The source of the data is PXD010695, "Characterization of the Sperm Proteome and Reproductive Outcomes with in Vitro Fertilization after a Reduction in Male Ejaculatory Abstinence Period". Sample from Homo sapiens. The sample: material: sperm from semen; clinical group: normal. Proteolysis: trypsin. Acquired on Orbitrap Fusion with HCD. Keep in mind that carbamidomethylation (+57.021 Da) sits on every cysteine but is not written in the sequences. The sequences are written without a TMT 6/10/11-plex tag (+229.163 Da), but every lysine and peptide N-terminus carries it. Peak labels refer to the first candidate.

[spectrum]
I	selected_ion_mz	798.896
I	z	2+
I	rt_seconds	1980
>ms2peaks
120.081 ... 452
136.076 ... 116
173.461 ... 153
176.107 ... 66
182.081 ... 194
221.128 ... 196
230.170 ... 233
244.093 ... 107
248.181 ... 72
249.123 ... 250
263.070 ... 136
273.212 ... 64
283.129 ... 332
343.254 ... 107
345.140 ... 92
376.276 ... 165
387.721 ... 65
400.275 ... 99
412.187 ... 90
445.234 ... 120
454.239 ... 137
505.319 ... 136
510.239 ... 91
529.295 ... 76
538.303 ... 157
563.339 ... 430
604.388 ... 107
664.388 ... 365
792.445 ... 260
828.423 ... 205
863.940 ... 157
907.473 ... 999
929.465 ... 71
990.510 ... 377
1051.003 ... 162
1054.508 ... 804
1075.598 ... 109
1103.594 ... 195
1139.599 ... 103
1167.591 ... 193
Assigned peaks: 182.08 -> y1 +Y, 283.13 -> y2 +T, 343.25 -> b1 +L, 400.28 -> b2 +G, 563.34 -> b3 +Y, 664.39 -> b4 +T, 792.45 -> b5 +Q, 907.47 -> b6 +D, 1054.51 -> b7 +M[Oxidation], 1167.59 -> b8 +I, 412.19 -> y3-H2O, 990.51 -> b7-CH4SO, 1103.59 -> b8-CH4SO, 1139.60 -> a8, 221.13 -> int(FT-CO), 244.09 -> int(QD), 249.12 -> int(FT), 263.07 -> int(DM[Oxidation]), 345.14 -> int(TQD), 120.08 -> imm(F), 136.08 -> imm(Y), 230.17 -> whole tag
Suggested sequence: LGYTQDM[Oxidation]IFTY - 0.99
Modifications: oxidation on M7 | Formula: C71[13C]4H110N13[15N]O22S | Bond coverage: 10 of 10 | Protein: NADH-cytochrome b5 reductase 2 (CYB5R2, Q6BCY4) | Residues: 266-276 | Measured neutral mass: 1595.777 Da | Residues the ladder does not order: none